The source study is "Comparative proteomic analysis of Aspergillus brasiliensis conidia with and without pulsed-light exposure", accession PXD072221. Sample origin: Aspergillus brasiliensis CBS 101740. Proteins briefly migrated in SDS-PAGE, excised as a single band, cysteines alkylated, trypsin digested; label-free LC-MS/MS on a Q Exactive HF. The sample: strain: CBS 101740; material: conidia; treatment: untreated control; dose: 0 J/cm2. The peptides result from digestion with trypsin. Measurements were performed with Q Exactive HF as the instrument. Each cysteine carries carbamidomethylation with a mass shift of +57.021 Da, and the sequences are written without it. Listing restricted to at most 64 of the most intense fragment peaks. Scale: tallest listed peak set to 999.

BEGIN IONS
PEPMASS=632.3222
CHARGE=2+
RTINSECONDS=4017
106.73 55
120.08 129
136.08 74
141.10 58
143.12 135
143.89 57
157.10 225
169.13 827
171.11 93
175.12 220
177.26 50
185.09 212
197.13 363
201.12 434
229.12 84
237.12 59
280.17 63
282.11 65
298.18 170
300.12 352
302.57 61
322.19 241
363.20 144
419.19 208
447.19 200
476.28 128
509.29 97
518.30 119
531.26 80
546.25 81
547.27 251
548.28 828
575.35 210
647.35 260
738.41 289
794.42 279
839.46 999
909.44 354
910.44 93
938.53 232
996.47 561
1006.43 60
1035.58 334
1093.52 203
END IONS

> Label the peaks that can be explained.
120.08 = imm F, 143.12 = a2, 171.11 = b2, 175.12 = y1, 282.11 = internal PSD-H2O, 300.12 = internal PSD, 322.19 = y2, 447.19 = internal PSDF, 531.26 = y4-NH3, 546.25 = internal PSDFV, 547.27 = y9(2+), 548.28 = y4, 647.35 = y5, 794.42 = y6, 909.44 = y7, 996.47 = y8, 1093.52 = y9

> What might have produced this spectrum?
VAPSDFVPEFR
ID confidence: 99%
Another precursor seems to contribute: DIPVTYVLSTR [z=2] - 229.12 = b2, 363.20 = y3, 476.28 = y4, 575.35 = y5, 738.41 = y6, 839.46 = y7, 938.53 = y8, 1035.58 = y9